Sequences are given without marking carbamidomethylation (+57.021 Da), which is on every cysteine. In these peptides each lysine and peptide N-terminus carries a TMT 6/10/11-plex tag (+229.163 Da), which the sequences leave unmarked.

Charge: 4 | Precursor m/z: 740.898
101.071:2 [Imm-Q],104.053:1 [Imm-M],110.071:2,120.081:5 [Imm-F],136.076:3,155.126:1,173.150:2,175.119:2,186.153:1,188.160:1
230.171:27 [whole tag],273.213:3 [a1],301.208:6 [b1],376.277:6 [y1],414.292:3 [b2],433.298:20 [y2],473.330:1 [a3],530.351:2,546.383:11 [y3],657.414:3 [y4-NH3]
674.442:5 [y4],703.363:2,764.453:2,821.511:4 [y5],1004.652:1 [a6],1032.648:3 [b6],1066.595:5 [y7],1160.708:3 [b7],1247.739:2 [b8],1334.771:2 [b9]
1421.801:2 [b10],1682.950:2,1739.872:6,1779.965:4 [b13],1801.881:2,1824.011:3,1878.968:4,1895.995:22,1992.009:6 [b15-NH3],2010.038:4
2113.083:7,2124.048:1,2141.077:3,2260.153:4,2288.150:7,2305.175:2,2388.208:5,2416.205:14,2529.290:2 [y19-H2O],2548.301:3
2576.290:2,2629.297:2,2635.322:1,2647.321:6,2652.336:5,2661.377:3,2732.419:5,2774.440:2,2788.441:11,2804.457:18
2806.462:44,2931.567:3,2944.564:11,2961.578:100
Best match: ALSSSKQSSSSRDDNMFQIGK
Match confidence: 99%
Other contenders: none
Modified residues: only the fixed ones
Matched intensity: 29%
Order not shown by the fragments: S3-K6, S11-D13, N15-M16

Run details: Material from Homo sapiens was analysed. Sample details: strain: iPSC line with NKX2-1 GFP and SFTPC tdTomato reporters; material: iPSC-derived alveolar epithelial type 2 cells; genotype: doxycycline-inducible KRAS G12D in AAVS1; extract: whole proteome; tmt mix: doxycycline vs vehicle. The digest was prepared with trypsin. The data come from Q Exactive HF-X. The peak lists were processed by MaxQuant, which moves fragments of known charge to their 1+ m/z.